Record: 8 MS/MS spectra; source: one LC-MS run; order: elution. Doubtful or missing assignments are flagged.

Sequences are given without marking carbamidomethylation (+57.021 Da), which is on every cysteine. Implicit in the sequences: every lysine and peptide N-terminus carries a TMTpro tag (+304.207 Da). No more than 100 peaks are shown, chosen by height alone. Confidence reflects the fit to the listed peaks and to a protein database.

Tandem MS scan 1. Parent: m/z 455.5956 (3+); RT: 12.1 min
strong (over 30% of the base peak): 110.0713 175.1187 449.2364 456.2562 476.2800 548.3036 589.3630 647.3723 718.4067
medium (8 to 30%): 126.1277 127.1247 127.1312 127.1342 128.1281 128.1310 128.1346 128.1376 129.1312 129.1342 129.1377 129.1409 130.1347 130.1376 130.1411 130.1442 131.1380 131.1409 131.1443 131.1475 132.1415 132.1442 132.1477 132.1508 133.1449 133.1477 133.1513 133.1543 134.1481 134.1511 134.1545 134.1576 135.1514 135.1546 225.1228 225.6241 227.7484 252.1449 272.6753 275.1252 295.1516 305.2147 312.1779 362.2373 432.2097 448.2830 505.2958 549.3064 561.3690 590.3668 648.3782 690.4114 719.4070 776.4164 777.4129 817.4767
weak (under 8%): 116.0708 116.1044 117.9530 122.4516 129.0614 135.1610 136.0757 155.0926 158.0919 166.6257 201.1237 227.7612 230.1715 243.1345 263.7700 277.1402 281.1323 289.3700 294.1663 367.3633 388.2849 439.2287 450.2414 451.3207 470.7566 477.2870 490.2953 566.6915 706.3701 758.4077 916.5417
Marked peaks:
110.0713: imm. H
126.1277: reporter ion
127.1247: reporter ion
127.1312: reporter ion
127.1342: reporter ion
128.1281: reporter ion
128.1310: reporter ion
128.1346: reporter ion
128.1376: reporter ion
129.1312: reporter ion
129.1342: reporter ion
129.1377: reporter ion
129.1409: reporter ion
130.1347: reporter ion
130.1376: reporter ion
130.1411: reporter ion
130.1442: reporter ion
131.1380: reporter ion
131.1409: reporter ion
131.1443: reporter ion
131.1475: reporter ion
132.1415: reporter ion
132.1442: reporter ion
132.1477: reporter ion
132.1508: reporter ion
133.1449: reporter ion
133.1477: reporter ion
133.1513: reporter ion
133.1543: reporter ion
134.1481: reporter ion
134.1511: reporter ion
134.1545: reporter ion
134.1576: reporter ion
135.1514: reporter ion
135.1546: reporter ion
135.1610: reporter ion
158.0919: y(1)-NH3
175.1187: y(1)
225.1228: y(3) 2+
225.6241: y(3) 2+ isotope
243.1345: int. LE
275.1252: int. HH
294.1663: y(2)-H2O
295.1516: y(2)-NH3
305.2147: whole tag
312.1779: y(2)
362.2373: b(1)
432.2097: y(3)-NH3
448.2830: a(2)
449.2364: y(3)
450.2414: y(3) isotope
476.2800: b(2)
477.2870: b(2) isotope
548.3036: y(4)
549.3064: y(4) isotope
561.3690: a(3)
589.3630: b(3)
590.3668: b(3) isotope
647.3723: y(5)
648.3782: y(5) isotope
690.4114: a(4)
718.4067: b(4)
719.4070: b(4) isotope
758.4077: y(6)-H2O
776.4164: y(6)
777.4129: y(6) isotope
817.4767: b(5)
916.5417: b(6)
Likeliest peptide: GNLEVVHHR 99%
Modifications: only the fixed ones
Theoretical neutral mass: 1363.7645 Da
Bond coverage: 8 of 8
Organism: Homo sapiens
Order taken from the database: none

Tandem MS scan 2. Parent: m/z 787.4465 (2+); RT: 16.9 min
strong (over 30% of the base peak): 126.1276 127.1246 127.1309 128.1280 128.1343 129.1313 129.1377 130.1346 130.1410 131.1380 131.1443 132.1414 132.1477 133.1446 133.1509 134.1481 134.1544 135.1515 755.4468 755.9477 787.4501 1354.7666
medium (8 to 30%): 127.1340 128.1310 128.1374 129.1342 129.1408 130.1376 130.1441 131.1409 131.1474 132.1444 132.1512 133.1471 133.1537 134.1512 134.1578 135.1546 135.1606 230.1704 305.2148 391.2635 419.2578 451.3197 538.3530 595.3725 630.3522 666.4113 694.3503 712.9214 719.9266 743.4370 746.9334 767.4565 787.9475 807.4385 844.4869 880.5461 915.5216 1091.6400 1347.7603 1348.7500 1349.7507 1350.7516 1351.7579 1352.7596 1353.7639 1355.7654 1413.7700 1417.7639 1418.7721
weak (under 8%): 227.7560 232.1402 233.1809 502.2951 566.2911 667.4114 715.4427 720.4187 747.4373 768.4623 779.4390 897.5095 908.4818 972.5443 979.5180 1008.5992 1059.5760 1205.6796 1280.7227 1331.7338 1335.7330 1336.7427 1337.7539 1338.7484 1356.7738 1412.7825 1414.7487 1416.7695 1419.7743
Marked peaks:
126.1276: reporter ion
127.1246: reporter ion
127.1309: reporter ion
127.1340: reporter ion
128.1280: reporter ion
128.1310: reporter ion
128.1343: reporter ion
128.1374: reporter ion
129.1313: reporter ion
129.1342: reporter ion
129.1377: reporter ion
129.1408: reporter ion
130.1346: reporter ion
130.1376: reporter ion
130.1410: reporter ion
130.1441: reporter ion
131.1380: reporter ion
131.1409: reporter ion
131.1443: reporter ion
131.1474: reporter ion
132.1414: reporter ion
132.1444: reporter ion
132.1477: reporter ion
132.1512: reporter ion
133.1446: reporter ion
133.1471: reporter ion
133.1509: reporter ion
133.1537: reporter ion
134.1481: reporter ion
134.1512: reporter ion
134.1544: reporter ion
134.1578: reporter ion
135.1515: reporter ion
135.1546: reporter ion
135.1606: reporter ion
305.2148: whole tag
391.2635: a(1)
419.2578: b(1)
451.3197: y(1)
502.2951: b(2)-CH4SO
538.3530: y(2)
566.2911: b(2)
595.3725: y(3)
630.3522: b(3)-CH4SO
666.4113: y(4)
667.4114: y(4) isotope
694.3503: b(3)
743.4370: b(4)-CH4SO
755.4468: precursor-CH4SO 2+
755.9477: precursor-CH4SO 2+ isotope
767.4565: y(5)
768.4623: y(5) isotope
779.4390: a(4)
787.4501: precursor 2+
787.9475: precursor 2+ isotope
807.4385: b(4)
844.4869: b(5)-CH4SO
880.5461: y(6)
908.4818: b(5)
915.5216: b(6)-CH4SO
972.5443: b(7)-CH4SO
979.5180: b(6)
1008.5992: y(7)
1059.5760: b(8)-CH4SO
1091.6400: y(8)-CH4SO
Likeliest peptide: NM(ox)QLTAGSK 99%
Modifications: oxidation on M2
Theoretical neutral mass: 1572.8791 Da
Bond coverage: 8 of 8
Organism: Homo sapiens
Order taken from the database: none

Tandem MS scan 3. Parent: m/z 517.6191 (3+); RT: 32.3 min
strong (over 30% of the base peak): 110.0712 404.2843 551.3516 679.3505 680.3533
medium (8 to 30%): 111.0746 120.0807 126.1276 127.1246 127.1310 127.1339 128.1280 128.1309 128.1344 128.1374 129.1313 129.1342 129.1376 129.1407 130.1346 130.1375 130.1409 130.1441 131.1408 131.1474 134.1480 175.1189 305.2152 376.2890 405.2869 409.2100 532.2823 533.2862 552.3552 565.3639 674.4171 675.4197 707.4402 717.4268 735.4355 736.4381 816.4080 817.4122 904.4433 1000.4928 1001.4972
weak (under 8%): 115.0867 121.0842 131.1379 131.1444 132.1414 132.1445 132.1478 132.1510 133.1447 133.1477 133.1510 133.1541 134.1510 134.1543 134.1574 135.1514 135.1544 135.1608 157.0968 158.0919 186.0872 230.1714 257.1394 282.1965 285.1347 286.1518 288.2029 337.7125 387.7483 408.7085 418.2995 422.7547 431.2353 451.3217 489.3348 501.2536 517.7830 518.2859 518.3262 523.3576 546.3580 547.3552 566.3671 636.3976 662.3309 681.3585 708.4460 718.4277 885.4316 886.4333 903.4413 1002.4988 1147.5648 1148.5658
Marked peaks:
110.0712: imm. H
111.0746: imm. H isotope
120.0807: imm. F
121.0842: imm. F isotope
126.1276: reporter ion
127.1246: reporter ion
127.1310: reporter ion
127.1339: reporter ion
128.1280: reporter ion
128.1309: reporter ion
128.1344: reporter ion
128.1374: reporter ion
129.1313: reporter ion
129.1342: reporter ion
129.1376: reporter ion
129.1407: reporter ion
130.1346: reporter ion
130.1375: reporter ion
130.1409: reporter ion
130.1441: reporter ion
131.1379: reporter ion
131.1408: reporter ion
131.1444: reporter ion
131.1474: reporter ion
132.1414: reporter ion
132.1445: reporter ion
132.1478: reporter ion
132.1510: reporter ion
133.1447: reporter ion
133.1477: reporter ion
133.1510: reporter ion
133.1541: reporter ion
134.1480: reporter ion
134.1510: reporter ion
134.1543: reporter ion
134.1574: reporter ion
135.1514: reporter ion
135.1544: reporter ion
135.1608: reporter ion
158.0919: y(1)-NH3
175.1189: y(1)
257.1394: int. HF-CO
285.1347: int. HF
286.1518: y(2)-NH3
305.2152: whole tag
376.2890: a(1)
404.2843: b(1)
405.2869: b(1) isotope
408.7085: y(6) 2+
431.2353: y(3)
523.3576: a(2)
532.2823: y(4)
533.2862: y(4) isotope
551.3516: b(2)
552.3552: b(2) isotope
662.3309: y(5)-NH3
679.3505: y(5)
680.3533: y(5) isotope
681.3585: y(5) 2nd isotope
707.4402: a(4)
708.4460: a(4) isotope
717.4268: b(4)-H2O
718.4277: b(4)-H2O isotope
735.4355: b(4)
736.4381: b(4) isotope
816.4080: y(6)
885.4316: y(7)-H2O
903.4413: y(7)
1000.4928: y(8)
1147.5648: y(9)
Likeliest peptide: VFPSHFTQQR 99%
Modifications: only the fixed ones
Theoretical neutral mass: 1549.8326 Da
Bond coverage: 8 of 9
Organism: Homo sapiens
Order taken from the database: none

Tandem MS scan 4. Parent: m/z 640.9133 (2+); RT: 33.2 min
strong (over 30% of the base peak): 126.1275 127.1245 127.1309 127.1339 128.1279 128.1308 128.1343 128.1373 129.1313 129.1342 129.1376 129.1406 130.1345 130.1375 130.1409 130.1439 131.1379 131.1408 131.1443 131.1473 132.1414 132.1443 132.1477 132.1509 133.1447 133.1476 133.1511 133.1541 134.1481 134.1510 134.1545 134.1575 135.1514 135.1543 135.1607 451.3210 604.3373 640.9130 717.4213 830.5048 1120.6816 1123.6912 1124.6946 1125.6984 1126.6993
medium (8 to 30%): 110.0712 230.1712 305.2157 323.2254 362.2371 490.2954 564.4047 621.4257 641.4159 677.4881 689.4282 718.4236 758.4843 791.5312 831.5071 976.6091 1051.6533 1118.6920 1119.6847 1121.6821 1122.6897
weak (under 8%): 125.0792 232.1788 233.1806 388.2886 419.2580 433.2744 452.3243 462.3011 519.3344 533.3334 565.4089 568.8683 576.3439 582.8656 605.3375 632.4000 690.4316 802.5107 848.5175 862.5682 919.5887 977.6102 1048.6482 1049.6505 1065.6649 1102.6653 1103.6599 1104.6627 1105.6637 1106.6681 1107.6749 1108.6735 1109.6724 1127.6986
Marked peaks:
126.1275: reporter ion
127.1245: reporter ion
127.1309: reporter ion
127.1339: reporter ion
128.1279: reporter ion
128.1308: reporter ion
128.1343: reporter ion
128.1373: reporter ion
129.1313: reporter ion
129.1342: reporter ion
129.1376: reporter ion
129.1406: reporter ion
130.1345: reporter ion
130.1375: reporter ion
130.1409: reporter ion
130.1439: reporter ion
131.1379: reporter ion
131.1408: reporter ion
131.1443: reporter ion
131.1473: reporter ion
132.1414: reporter ion
132.1443: reporter ion
132.1477: reporter ion
132.1509: reporter ion
133.1447: reporter ion
133.1476: reporter ion
133.1511: reporter ion
133.1541: reporter ion
134.1481: reporter ion
134.1510: reporter ion
134.1545: reporter ion
134.1575: reporter ion
135.1514: reporter ion
135.1543: reporter ion
135.1607: reporter ion
305.2157: whole tag
362.2371: b(1)
419.2580: b(2)
451.3210: y(1)
452.3243: y(1) isotope
462.3011: a(3)
490.2954: b(3)
564.4047: y(2)
565.4089: y(2) isotope
576.3439: a(4)
604.3373: b(4)
605.3375: b(4) isotope
632.4000: precursor-NH3 2+
640.9130: precursor 2+
641.4159: precursor 2+ isotope
677.4881: y(3)
689.4282: a(5)
690.4316: a(5) isotope
717.4213: b(5)
718.4236: b(5) isotope
791.5312: y(4)
802.5107: a(6)
830.5048: b(6)
831.5071: b(6) isotope
862.5682: y(5)
919.5887: y(6)
Likeliest peptide: GGANLIK 99%
Modifications: only the fixed ones
Theoretical neutral mass: 1279.8109 Da
Bond coverage: 6 of 6
Order taken from the database: none

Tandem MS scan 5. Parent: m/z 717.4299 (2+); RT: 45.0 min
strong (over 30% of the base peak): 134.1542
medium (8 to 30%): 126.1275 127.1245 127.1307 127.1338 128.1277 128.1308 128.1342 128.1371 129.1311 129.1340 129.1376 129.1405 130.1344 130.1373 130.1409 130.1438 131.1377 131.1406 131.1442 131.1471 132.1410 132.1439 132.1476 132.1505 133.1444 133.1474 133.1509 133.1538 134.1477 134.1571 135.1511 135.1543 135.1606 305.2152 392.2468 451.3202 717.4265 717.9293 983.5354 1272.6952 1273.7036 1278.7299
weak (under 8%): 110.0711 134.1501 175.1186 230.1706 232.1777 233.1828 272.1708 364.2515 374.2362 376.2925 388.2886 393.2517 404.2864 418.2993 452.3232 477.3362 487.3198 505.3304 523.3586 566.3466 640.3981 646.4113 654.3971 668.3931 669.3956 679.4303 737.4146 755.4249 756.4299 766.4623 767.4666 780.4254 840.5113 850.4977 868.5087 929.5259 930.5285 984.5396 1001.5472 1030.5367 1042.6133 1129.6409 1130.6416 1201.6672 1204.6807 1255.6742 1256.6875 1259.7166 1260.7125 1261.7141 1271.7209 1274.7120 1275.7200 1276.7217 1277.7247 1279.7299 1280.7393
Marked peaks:
126.1275: reporter ion
127.1245: reporter ion
127.1307: reporter ion
127.1338: reporter ion
128.1277: reporter ion
128.1308: reporter ion
128.1342: reporter ion
128.1371: reporter ion
129.1311: reporter ion
129.1340: reporter ion
129.1376: reporter ion
129.1405: reporter ion
130.1344: reporter ion
130.1373: reporter ion
130.1409: reporter ion
130.1438: reporter ion
131.1377: reporter ion
131.1406: reporter ion
131.1442: reporter ion
131.1471: reporter ion
132.1410: reporter ion
132.1439: reporter ion
132.1476: reporter ion
132.1505: reporter ion
133.1444: reporter ion
133.1474: reporter ion
133.1509: reporter ion
133.1538: reporter ion
134.1477: reporter ion
134.1501: reporter ion
134.1542: reporter ion
134.1571: reporter ion
135.1511: reporter ion
135.1543: reporter ion
135.1606: reporter ion
305.2152: whole tag
364.2515: a(1)
392.2468: b(1)
393.2517: b(1) isotope
451.3202: y(1)
452.3232: y(1) isotope
477.3362: a(2)
487.3198: b(2)-H2O
505.3304: b(2)
566.3466: y(2)
640.3981: a(3)
668.3931: b(3)
669.3956: b(3) isotope
679.4303: y(3)
717.4265: precursor 2+
717.9293: precursor 2+ isotope
737.4146: b(4)-H2O
755.4249: b(4)
756.4299: b(4) isotope
766.4623: y(4)
767.4666: y(4) isotope
840.5113: a(5)
850.4977: b(5)-H2O
868.5087: b(5)
929.5259: y(5)
930.5285: y(5) isotope
983.5354: b(6)
984.5396: b(6) isotope
1042.6133: y(6)
Likeliest peptide: SIYSLDK 99%
Modifications: only the fixed ones
Theoretical neutral mass: 1432.8423 Da
Bond coverage: 6 of 6
Organism: Homo sapiens
Order taken from the database: none

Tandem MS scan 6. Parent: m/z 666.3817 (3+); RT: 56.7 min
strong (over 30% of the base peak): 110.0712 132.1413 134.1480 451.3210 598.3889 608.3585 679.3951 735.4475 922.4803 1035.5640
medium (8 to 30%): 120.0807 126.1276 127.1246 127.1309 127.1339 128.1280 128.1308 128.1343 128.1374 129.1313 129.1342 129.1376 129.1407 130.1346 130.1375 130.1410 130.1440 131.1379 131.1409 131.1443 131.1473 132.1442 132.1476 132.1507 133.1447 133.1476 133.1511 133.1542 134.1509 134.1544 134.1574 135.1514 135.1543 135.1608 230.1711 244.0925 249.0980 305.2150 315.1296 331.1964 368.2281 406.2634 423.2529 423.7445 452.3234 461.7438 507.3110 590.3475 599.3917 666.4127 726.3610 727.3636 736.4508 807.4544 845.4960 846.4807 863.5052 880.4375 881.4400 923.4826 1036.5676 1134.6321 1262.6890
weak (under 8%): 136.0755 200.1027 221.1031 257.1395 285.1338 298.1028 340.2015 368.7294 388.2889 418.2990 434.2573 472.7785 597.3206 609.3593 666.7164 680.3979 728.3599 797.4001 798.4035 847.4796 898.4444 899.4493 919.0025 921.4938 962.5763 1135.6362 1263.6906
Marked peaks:
110.0712: imm. H
120.0807: imm. F
126.1276: reporter ion
127.1246: reporter ion
127.1309: reporter ion
127.1339: reporter ion
128.1280: reporter ion
128.1308: reporter ion
128.1343: reporter ion
128.1374: reporter ion
129.1313: reporter ion
129.1342: reporter ion
129.1376: reporter ion
129.1407: reporter ion
130.1346: reporter ion
130.1375: reporter ion
130.1410: reporter ion
130.1440: reporter ion
131.1379: reporter ion
131.1409: reporter ion
131.1443: reporter ion
131.1473: reporter ion
132.1413: reporter ion
132.1442: reporter ion
132.1476: reporter ion
132.1507: reporter ion
133.1447: reporter ion
133.1476: reporter ion
133.1511: reporter ion
133.1542: reporter ion
134.1480: reporter ion
134.1509: reporter ion
134.1544: reporter ion
134.1574: reporter ion
135.1514: reporter ion
135.1543: reporter ion
135.1608: reporter ion
200.1027: int. AQ
244.0925: int. QD
257.1395: int. HF-CO
285.1338: int. HF
305.2150: whole tag
315.1296: int. AQD
368.2281: y(3) 2+
368.7294: y(3) 2+ isotope
406.2634: b(1)
423.7445: y(4)-NH3 2+
451.3210: y(1)
452.3234: y(1) isotope
507.3110: b(2)
590.3475: b(3)-H2O
598.3889: y(2)
599.3917: y(2) isotope
608.3585: b(3)
609.3593: b(3) isotope
679.3951: b(4)
680.3979: b(4) isotope
735.4475: y(3)
736.4508: y(3) isotope
807.4544: b(5)
845.4960: y(4)-H2O
846.4807: y(4)-NH3
847.4796: y(4)-NH3 isotope
863.5052: y(4)
922.4803: b(6)
923.4826: b(6) isotope
962.5763: y(5)
1035.5640: b(7)
1036.5676: b(7) isotope
1134.6321: b(8)
1135.6362: b(8) isotope
1262.6890: b(9)
1263.6906: b(9) isotope
Likeliest peptide: TTTAQDLVQHFK 99%
Modifications: only the fixed ones
Theoretical neutral mass: 1996.1239 Da
Bond coverage: 11 of 11
Organism: Homo sapiens
Order taken from the database: none

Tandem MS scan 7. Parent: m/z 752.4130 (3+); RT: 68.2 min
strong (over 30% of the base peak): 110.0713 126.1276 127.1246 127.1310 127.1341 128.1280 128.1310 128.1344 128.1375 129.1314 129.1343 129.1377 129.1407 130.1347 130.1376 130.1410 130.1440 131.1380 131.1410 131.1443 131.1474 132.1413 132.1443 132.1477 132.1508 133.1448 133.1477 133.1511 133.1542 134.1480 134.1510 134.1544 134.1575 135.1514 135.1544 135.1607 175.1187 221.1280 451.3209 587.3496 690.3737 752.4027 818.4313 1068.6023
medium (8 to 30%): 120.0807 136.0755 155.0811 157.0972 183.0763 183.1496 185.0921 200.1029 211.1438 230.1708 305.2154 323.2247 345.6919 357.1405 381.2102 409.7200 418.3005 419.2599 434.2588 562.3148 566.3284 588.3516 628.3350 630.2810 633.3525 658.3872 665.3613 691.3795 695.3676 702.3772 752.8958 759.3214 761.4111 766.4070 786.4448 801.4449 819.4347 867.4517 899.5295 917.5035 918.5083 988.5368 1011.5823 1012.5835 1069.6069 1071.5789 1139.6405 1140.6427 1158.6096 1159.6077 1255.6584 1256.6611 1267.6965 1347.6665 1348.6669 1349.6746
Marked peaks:
126.1276: reporter ion
127.1246: reporter ion
127.1310: reporter ion
127.1341: reporter ion
128.1280: reporter ion
128.1310: reporter ion
128.1344: reporter ion
128.1375: reporter ion
129.1314: reporter ion
129.1343: reporter ion
129.1377: reporter ion
129.1407: reporter ion
130.1347: reporter ion
130.1376: reporter ion
130.1410: reporter ion
130.1440: reporter ion
131.1380: reporter ion
131.1410: reporter ion
131.1443: reporter ion
131.1474: reporter ion
132.1413: reporter ion
132.1443: reporter ion
132.1477: reporter ion
132.1508: reporter ion
133.1448: reporter ion
133.1477: reporter ion
133.1511: reporter ion
133.1542: reporter ion
134.1480: reporter ion
134.1510: reporter ion
134.1544: reporter ion
134.1575: reporter ion
135.1514: reporter ion
135.1544: reporter ion
135.1607: reporter ion
175.1187: y(1)
200.1029: int. GAA
305.2154: whole tag
434.2588: b(1)
562.3148: b(3)
587.3496: y(5)
588.3516: y(5) isotope
633.3525: b(4)
690.3737: b(5)
691.3795: b(5) isotope
702.3772: y(6)
761.4111: b(6)
801.4449: y(7)
818.4313: b(7)
819.4347: b(7) isotope
917.5035: b(8)
918.5083: b(8) isotope
988.5368: b(9)
1011.5823: y(9)
1012.5835: y(9) isotope
1068.6023: y(10)
1069.6069: y(10) isotope
1139.6405: y(11)
1140.6427: y(11) isotope
1267.6965: y(12)
Likeliest peptide: EGAAGAGVAQAGPLVDGELLR 99%
Modifications: only the fixed ones
Theoretical neutral mass: 2254.2242 Da
Bond coverage: 15 of 20
Organism: Homo sapiens
Order taken from the database: G2-A3, P13-L14, G17-L20

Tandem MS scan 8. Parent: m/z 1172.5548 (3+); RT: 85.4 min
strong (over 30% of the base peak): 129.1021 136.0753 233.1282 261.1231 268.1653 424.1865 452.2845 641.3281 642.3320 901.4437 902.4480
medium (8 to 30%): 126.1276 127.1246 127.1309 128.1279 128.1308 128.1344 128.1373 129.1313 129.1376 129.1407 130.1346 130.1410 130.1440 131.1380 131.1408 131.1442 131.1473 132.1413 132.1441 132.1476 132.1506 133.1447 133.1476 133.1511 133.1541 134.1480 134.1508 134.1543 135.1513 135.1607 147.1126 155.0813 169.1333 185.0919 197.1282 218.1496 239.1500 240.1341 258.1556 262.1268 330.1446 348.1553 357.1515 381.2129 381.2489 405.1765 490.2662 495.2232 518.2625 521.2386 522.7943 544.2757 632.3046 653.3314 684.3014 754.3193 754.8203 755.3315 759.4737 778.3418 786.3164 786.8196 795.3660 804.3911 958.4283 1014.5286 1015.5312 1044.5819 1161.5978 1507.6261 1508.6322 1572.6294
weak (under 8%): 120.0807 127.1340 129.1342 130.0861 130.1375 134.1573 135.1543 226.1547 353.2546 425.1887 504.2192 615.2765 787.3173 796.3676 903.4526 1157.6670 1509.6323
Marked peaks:
120.0807: imm. F
126.1276: reporter ion
127.1246: reporter ion
127.1309: reporter ion
127.1340: reporter ion
128.1279: reporter ion
128.1308: reporter ion
128.1344: reporter ion
128.1373: reporter ion
129.1313: reporter ion
129.1342: reporter ion
129.1376: reporter ion
129.1407: reporter ion
130.1346: reporter ion
130.1375: reporter ion
130.1410: reporter ion
130.1440: reporter ion
131.1380: reporter ion
131.1408: reporter ion
131.1442: reporter ion
131.1473: reporter ion
132.1413: reporter ion
132.1441: reporter ion
132.1476: reporter ion
132.1506: reporter ion
133.1447: reporter ion
133.1476: reporter ion
133.1511: reporter ion
133.1541: reporter ion
134.1480: reporter ion
134.1508: reporter ion
134.1543: reporter ion
134.1573: reporter ion
135.1513: reporter ion
135.1543: reporter ion
135.1607: reporter ion
136.0753: imm. Y
258.1556: y(2)-CH4SO
452.2845: b(1)
754.3193: y(15)-CH4SO 2+
754.8203: y(15)-CH4SO 2+ isotope
759.4737: b(4)
786.3164: y(15) 2+
786.8196: y(15) 2+ isotope
787.3173: y(15) 2+ 2nd isotope
1044.5819: b(9)
1157.6670: b(10)
1507.6261: y(15)-CH4SO
1508.6322: y(15)-CH4SO isotope
1509.6323: y(15)-CH4SO 2nd isotope
Likeliest peptide: FPPLGGGGGIGYEANPGVPPATMSGSMMGSDM(ox)R 50%

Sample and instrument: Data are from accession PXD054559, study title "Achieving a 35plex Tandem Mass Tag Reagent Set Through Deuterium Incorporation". The material is from Homo sapiens. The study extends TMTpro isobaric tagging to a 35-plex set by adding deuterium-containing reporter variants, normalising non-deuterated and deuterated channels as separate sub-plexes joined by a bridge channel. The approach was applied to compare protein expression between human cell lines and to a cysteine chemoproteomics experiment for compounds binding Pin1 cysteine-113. Sample conditions: material: cells. Peptides were generated by digestion with trypsin. Spectra were acquired by HCD fragmentation.